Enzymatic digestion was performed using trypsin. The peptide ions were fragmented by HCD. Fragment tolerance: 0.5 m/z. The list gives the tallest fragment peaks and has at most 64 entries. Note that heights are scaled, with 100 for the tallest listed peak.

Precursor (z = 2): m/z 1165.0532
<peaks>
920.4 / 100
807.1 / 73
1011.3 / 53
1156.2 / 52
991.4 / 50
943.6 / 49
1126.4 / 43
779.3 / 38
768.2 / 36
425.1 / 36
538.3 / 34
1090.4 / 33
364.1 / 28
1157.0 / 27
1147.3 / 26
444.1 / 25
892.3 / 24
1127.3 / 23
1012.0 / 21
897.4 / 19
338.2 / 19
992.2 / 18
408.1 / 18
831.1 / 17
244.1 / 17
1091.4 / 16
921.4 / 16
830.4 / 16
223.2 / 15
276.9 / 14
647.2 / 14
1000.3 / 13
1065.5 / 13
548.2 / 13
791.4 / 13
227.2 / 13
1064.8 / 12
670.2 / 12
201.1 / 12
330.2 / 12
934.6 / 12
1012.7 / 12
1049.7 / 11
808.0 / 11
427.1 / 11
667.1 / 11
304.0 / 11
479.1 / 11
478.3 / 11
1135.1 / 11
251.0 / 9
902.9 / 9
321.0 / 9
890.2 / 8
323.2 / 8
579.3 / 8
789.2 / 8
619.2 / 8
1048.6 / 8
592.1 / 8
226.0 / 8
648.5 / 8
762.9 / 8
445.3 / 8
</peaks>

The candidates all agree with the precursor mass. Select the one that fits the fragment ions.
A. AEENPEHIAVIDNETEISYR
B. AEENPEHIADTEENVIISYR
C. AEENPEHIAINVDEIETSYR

Answer A: AEENPEHIAVIDNETEISYR. b and y ions with a match: 20 for A, 14 for B and 16 for C.

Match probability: 0.99
Fragment annotation: 338.2: y2+; 425.1: y3+; 538.3: y4+; 667.1: y5+; 768.2: y6+; 897.4: y7+; 1011.3: y8+; 1126.4: y9+; 830.4: y14++; 943.6: y16++; 201.1: b2+; 330.2: b3+; 444.1: b4+; 670.2: b6+; 807.1: b7+; 920.4: b8+; 991.4: b9+; 1090.4: b10+; 408.1: y3-NH3+; 427.1: b4-NH3+; 789.2: b7-H2O+; 779.3: a7+; 892.3: a8+; 1156.2: precursor-H2O++; 808.0: b7+ isotope; 921.4: b8+ isotope; 1091.4: b10+ isotope; 1127.3: y9+ isotope